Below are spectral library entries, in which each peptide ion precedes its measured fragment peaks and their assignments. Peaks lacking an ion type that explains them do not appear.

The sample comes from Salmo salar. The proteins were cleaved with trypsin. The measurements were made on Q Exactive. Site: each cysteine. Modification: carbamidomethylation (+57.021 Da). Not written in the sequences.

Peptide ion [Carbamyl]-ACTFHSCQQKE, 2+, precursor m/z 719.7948
275.08 63 b2
276.16 100 y2
358.12 45 b3-18
376.13 21 b3
387.19 38 y3-17
458.70 15 y7^2
504.18 13 SCQQ internal
505.18 38 b4-18
513.19 21 HSCQ internal
660.25 48 b5
762.31 20 y6-17
779.33 57 y6
907.32 19 b7
916.39 60 y7
1035.38 32 b8
1163.45 18 b9
ID confidence: 90%